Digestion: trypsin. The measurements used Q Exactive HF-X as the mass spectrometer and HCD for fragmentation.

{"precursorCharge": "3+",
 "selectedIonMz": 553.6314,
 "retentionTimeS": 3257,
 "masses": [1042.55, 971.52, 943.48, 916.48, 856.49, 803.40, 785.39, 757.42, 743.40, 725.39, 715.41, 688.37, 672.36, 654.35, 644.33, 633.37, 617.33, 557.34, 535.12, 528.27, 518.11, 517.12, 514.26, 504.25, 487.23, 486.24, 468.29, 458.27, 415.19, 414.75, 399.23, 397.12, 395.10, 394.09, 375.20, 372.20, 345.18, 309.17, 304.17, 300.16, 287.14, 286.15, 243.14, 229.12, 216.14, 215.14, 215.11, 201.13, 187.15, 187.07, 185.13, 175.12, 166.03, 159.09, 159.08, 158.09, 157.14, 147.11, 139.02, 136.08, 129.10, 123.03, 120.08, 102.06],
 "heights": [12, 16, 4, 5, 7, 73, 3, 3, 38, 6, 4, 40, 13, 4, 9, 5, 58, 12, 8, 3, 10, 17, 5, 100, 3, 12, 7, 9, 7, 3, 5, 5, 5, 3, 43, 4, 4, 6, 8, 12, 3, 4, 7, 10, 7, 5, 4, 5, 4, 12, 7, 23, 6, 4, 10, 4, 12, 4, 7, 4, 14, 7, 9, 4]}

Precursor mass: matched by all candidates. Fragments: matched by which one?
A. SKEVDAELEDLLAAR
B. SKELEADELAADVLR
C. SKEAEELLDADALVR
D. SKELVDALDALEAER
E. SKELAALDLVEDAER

Final answer: D, SKELVDALDALEAER.

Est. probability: 0.98
Peak labels: 102.06 imm E; 157.14 internal AL-CO; 158.09 y1-NH3; 159.08 internal DA-CO; 175.12 y1; 185.13 internal AL; 187.07 internal DA; 201.13 internal LD-CO; 215.11 internal VD; 215.14 internal EL-CO; 216.14 b2; 229.12 internal LD; 243.14 internal EL; 286.15 internal VDA; 287.14 y2-NH3; 300.16 internal DAL; 304.17 y2; 309.17 y5++; 345.18 b3; 372.20 b7++; 375.20 y3; 399.23 internal LVDA; 415.19 internal DALD; 458.27 b4; 486.24 y4-H2O; 504.25 y4; 557.34 b5; 617.33 y5; 654.35 b6-H2O; 672.36 b6; 688.37 y6; 715.41 a7; 725.39 b7-H2O; 743.40 b7; 785.39 y7-H2O; 803.40 y7; 856.49 b8; 916.48 y8; 971.52 b9; 1042.55 b10